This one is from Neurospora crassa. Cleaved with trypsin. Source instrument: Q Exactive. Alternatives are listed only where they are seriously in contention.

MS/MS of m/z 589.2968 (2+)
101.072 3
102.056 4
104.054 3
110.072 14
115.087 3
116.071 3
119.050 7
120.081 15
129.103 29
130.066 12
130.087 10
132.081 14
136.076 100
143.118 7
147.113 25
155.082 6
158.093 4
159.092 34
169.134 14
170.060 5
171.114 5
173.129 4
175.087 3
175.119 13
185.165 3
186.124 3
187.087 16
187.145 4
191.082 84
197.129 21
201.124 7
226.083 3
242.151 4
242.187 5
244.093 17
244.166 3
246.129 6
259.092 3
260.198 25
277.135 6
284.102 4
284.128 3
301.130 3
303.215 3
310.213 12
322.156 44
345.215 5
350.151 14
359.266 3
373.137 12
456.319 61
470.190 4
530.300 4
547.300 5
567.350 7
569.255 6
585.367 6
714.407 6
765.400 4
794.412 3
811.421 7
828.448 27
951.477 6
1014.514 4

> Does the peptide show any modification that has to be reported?
No reportable modification.

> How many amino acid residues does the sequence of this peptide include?
9 residues in total.

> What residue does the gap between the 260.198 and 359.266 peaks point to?
Here the gap is 99.068, a match for valine (V) with its residue mass of 99.068.

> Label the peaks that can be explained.
147.113 [y1 +K], 260.198 [y2 +L], 359.266 [y3 +V], 456.319 [y4 +P], 585.367 [y5 +E], 714.407 [y6 +E], 828.448 [y7 +N], 350.151 [b2 +YW], 129.103 [y1-H2O], 130.087 [y1-NH3], 242.187 [y2-H2O], 567.350 [y5-H2O], 811.421 [y7-NH3], 322.156 [a2], 169.134 [PV-CO internal], 197.129 [PV internal], 226.083 [NE-H2O internal], 244.093 [NE internal], 259.092 [EE internal], 301.130 [WN internal], 310.213 [PVL internal], 373.137 [NEE internal], 470.190 [NEEP internal], 102.056 [imm. E], 136.076 [imm. Y], 159.092 [imm. W]

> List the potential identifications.
YWNEEPVLK, probability 0.99

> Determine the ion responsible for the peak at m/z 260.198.
The ion y2 gives the peak at m/z 260.198; it corresponds to the last 2 residues (LK), charge 1+.

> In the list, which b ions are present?
b2.

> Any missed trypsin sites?
No site was missed.